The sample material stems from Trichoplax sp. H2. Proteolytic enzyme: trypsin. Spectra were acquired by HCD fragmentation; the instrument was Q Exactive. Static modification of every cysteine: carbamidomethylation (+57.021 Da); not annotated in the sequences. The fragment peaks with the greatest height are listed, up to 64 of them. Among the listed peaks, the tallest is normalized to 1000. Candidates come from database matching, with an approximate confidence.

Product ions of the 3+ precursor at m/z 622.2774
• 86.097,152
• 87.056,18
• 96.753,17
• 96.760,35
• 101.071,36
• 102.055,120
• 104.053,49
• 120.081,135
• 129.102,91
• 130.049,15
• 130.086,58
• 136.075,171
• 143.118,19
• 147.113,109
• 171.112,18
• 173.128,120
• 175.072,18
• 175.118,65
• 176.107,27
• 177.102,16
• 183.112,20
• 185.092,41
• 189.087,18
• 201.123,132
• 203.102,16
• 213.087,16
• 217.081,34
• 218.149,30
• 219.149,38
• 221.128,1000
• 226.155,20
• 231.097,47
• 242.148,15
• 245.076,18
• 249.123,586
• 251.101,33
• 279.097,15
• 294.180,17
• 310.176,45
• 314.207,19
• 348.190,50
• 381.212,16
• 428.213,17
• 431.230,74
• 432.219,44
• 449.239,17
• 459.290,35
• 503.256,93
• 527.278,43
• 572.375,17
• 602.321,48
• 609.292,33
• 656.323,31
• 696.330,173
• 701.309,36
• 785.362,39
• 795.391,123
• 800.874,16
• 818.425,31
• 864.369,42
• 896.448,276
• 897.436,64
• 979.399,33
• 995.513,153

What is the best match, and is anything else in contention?
SPKDVEETDYDEFYK
Est. probability: 0.99

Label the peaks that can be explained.
102.06 = imm E, 120.08 = imm F, 129.10 = y1-H2O, 130.09 = y1-NH3, 136.08 = imm Y, 147.11 = y1, 185.09 = b2, 310.18 = y2, 428.21 = b4, 527.28 = b5, 656.32 = b6, 701.31 = y5, 785.36 = b7, 864.37 = y6, 979.40 = y7
Another precursor seems to contribute: TFVTVSNNSFK (2+, m/z 622.32): 249.12 = b2, 294.18 = y2, 348.19 = b3, 381.21 = y3, 449.24 = b4, 609.29 = y5, 696.33 = y6, 795.39 = y7, 896.45 = y8, 995.51 = y9